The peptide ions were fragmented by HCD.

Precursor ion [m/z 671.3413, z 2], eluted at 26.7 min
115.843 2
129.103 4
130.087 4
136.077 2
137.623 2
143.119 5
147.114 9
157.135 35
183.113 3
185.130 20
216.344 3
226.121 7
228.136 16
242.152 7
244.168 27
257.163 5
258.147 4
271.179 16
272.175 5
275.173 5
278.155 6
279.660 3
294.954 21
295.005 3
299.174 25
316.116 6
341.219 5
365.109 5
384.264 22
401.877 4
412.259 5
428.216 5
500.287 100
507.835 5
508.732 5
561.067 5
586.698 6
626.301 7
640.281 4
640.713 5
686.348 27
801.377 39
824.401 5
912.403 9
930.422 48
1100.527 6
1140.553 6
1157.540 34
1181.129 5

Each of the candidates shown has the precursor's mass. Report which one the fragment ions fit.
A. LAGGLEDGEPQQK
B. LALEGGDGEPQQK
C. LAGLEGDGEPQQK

A, namely LAGGLEDGEPQQK.

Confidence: secure, 99%
Ions assigned: y1-H2O = 129.103, y1-NH3 = 130.087, y1 = 147.114, a2 = 157.135, b2 = 185.130, int(PQ) = 226.121, int(GGL) = 228.136, b3 = 242.152, y2-H2O = 257.163, y2-NH3 = 258.147, a4 = 271.179, y2 = 275.173, b4 = 299.174, a5 = 384.264, b5 = 412.259, y4 = 500.287, y6 = 686.348, y7 = 801.377, y8-H2O = 912.403, y8 = 930.422, y10 = 1100.527, y11 = 1157.540